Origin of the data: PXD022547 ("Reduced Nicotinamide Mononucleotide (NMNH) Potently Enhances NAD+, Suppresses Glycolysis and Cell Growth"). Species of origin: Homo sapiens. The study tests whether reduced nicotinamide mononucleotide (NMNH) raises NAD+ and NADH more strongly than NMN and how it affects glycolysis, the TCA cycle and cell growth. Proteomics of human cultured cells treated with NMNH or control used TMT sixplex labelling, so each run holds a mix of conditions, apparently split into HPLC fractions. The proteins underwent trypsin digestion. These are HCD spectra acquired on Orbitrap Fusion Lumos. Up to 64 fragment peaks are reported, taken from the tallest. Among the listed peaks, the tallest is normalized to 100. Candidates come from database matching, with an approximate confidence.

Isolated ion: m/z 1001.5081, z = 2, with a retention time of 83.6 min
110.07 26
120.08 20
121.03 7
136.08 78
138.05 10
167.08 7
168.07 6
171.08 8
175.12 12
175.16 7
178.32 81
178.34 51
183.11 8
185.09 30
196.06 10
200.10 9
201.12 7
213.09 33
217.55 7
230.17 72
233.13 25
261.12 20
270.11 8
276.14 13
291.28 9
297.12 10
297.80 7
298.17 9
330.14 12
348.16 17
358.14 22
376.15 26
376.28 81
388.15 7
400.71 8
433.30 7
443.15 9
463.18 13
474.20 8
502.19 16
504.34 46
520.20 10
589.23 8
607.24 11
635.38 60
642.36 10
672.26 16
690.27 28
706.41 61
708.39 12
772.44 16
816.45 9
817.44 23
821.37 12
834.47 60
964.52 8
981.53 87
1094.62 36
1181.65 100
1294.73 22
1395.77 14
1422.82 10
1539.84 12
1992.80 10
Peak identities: F immonium at 120.08 | Y immonium at 136.08 | IS-H2O internal at 183.11 | a2 at 185.09 | QA internal at 200.10 | IS internal at 201.12 | b2 at 213.09 | cleaved tag at 230.17 | PY-CO internal at 233.13 | PY internal at 261.12 | FQ internal at 276.14 | a3 at 348.16 | b3-H2O at 358.14 | b3 at 376.15 | y1 at 376.28 | b4 at 463.18 | b5-H2O at 502.19 | y2 at 504.34 | b5 at 520.20 | b6-H2O at 589.23 | b6 at 607.24 | y3 at 635.38 | b7-H2O at 690.27 | y4 at 706.41 | y5-NH3 at 817.44 | b8 at 821.37 | y5 at 834.47 | y6-NH3 at 964.52 | y6 at 981.53 | y7 at 1094.62 | y8 at 1181.65 | y9 at 1294.73 | y10 at 1395.77 | y12 at 1539.84
Plausible peptides: {"DPYSGSTISLFQAMQK(+229.16)": "99%"}
Modifications: a TMT 6/10/11-plex tag on K16
Chemical formula: C86[13C]4H141N20[15N]O28S
Monoisotopic mass: 2001.0080 Da
Error: -3.2 ppm
Bond coverage: 14 of 15
Taxon: Homo sapiens
Precursor neutral mass: 2001.002 Da
Order not shown by the fragments: D1-P2